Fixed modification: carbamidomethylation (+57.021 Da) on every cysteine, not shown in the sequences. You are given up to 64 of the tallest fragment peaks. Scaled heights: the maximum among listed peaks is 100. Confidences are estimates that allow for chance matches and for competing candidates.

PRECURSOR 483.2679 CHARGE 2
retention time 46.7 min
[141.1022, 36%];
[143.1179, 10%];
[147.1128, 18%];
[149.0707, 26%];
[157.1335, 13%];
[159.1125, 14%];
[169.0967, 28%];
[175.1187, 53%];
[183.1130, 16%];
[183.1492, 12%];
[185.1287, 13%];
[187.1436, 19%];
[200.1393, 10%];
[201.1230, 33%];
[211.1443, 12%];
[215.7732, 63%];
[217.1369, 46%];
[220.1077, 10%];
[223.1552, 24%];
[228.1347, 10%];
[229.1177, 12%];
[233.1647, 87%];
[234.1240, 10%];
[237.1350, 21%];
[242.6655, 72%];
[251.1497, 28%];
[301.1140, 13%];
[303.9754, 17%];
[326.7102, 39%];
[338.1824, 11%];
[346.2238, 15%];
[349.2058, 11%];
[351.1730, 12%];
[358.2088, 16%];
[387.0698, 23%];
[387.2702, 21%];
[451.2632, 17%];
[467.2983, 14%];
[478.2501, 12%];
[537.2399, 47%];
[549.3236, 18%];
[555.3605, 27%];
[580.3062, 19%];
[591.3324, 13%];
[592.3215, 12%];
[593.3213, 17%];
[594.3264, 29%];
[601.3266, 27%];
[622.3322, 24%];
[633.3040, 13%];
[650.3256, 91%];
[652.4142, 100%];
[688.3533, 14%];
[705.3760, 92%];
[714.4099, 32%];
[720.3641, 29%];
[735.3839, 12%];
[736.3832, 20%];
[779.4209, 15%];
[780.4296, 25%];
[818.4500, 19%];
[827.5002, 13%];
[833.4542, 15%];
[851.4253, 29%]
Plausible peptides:
1. FINIETTK [99%]
Source protein: protein disulfide-isomerase (PDIA2, F1N602); Taxon: Bos taurus
What each peak is:
m/z 705.3760: y6
m/z 233.1647: a2
m/z 818.4500: y7
m/z 147.1128: y1
m/z 688.3533: y6-17
m/z 591.3324: y5
m/z 478.2501: y4
m/z 349.2058: y3

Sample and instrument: The sample was prepared from Bos taurus. The proteins underwent trypsin digestion. MS2 spectra: HCD, acquired on Q Exactive.